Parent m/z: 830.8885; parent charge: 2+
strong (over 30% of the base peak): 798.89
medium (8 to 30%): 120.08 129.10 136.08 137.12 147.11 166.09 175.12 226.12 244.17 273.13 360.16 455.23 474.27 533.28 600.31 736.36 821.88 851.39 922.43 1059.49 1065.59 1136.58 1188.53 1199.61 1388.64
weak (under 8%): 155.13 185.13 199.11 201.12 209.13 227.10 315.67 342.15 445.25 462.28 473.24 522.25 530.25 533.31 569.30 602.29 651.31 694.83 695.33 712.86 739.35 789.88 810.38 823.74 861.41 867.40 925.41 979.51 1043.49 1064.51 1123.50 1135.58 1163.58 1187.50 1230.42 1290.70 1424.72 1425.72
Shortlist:
1) [+26.0157]-VM[+15.9949]SIEHADFDGIER, probability 80%
2) none of these, probability 20%
Neutral mass: 1659.762 Da
Peak annotations:
120.08 → imm. F
175.12 → y1
201.12 → SI internal
209.13 → b2-CH4SO
273.13 → b2
342.15 → b3-H2O
360.16 → b3
445.25 → a4
455.23 → b4-H2O
473.24 → b4
474.27 → y4
530.25 → y9²⁺
602.29 → b5
651.31 → y11²⁺
694.83 → y12²⁺
695.33 → y12²⁺ isotope
736.36 → y6
739.35 → b6
798.89 → precursor-CH4SO²⁺
810.38 → b7
821.88 → precursor-H2O²⁺
851.39 → y7
861.41 → b8-CH4SO
922.43 → y8
925.41 → b8
1059.49 → y9
1123.50 → b10-CH4SO
1187.50 → b10
1188.53 → y10
1388.64 → y12

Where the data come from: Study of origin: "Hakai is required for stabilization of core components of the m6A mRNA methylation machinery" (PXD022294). The sample analysed here came from Drosophila melanogaster. Experimental condition: strain: S2R+; material: cells; silac mix: Hakai knockdown (heavy) vs lacZ control knockdown (light), forward. The digesting enzyme was trypsin. Spectra from Q Exactive Plus, fragmentation method HCD.